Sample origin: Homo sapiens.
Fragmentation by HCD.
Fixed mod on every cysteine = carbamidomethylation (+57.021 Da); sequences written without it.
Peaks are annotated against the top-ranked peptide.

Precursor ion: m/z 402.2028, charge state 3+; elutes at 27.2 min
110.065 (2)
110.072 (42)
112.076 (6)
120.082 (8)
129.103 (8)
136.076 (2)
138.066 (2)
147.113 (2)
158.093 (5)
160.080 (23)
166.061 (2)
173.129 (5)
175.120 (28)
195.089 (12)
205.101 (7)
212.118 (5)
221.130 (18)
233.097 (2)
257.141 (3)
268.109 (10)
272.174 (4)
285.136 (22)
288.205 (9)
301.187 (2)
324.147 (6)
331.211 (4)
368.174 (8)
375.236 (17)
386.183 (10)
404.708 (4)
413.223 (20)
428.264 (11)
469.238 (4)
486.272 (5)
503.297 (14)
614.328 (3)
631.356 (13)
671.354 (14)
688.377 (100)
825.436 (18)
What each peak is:
- 688.38: y6
- 110.07: imm. H
- 175.12: y1
- 285.14: int. FH
- 413.22: y7^2+
- 825.44: y7
- 375.24: y3
- 671.35: y6-17
- 503.30: y4
- 631.36: y5
- 195.09: int. HG
- 386.18: int. TFH
- 288.21: y2
- 120.08: imm. F
- 368.17: int. TFH-18
- 205.10: a2
- 486.27: y4-17
- 158.09: y1-17
- 404.71: y7-17^2+
- 614.33: y5-17
- 257.14: int. FH-28
- 233.10: b2
Peptide: MTFHGQQSIR (99%)
Formula: C51H81N17O15S
Theoretical neutral mass: 1203.5819 Da
Backbone bonds with an ion: 8 of 9
Source protein: Twinkle mtDNA helicase (TWNK, Q96RR1)
Species: Homo sapiens